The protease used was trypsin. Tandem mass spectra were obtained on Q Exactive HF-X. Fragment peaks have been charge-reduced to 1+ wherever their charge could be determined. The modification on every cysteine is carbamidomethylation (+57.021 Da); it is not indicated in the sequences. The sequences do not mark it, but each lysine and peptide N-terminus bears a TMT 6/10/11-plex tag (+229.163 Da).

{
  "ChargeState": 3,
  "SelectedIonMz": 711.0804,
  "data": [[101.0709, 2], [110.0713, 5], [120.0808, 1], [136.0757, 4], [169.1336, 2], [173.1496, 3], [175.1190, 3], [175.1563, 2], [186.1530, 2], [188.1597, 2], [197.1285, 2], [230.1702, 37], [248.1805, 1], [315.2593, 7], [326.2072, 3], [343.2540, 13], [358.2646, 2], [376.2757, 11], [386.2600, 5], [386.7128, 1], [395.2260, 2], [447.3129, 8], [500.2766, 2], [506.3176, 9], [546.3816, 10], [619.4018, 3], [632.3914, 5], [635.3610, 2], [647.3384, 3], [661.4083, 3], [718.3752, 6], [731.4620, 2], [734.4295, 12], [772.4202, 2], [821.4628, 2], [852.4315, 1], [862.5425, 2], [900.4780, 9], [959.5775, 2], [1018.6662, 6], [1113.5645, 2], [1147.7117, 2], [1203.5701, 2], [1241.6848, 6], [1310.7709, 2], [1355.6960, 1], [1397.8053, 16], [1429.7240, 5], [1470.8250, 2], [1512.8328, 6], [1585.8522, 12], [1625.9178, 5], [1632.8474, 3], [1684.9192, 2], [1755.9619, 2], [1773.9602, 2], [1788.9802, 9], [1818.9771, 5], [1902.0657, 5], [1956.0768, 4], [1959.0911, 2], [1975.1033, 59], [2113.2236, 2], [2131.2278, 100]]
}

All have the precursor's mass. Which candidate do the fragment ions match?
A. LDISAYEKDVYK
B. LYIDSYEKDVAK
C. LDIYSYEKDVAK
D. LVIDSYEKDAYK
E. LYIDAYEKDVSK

Answer: B

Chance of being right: 99%
Marked peaks: y1 = 376.2757; y2 = 447.3129; y3 = 546.3816; y4 = 661.4083; y5 = 1018.6662; y6 = 1147.7117; y7 = 1310.7709; y8 = 1397.8053; y9 = 1512.8328; y10 = 1625.9178; y11 = 1788.9802; b1 = 343.2540; b2 = 506.3176; b3 = 619.4018; b4 = 734.4295; b5 = 821.4628; b7 = 1113.5645; b8 = 1470.8250; b9 = 1585.8522; b10 = 1684.9192; b11 = 1755.9619; y1-H2O = 358.2646; a1 = 315.2593; prec = 2131.2278; immonium Y = 136.0757; tag ion = 230.1702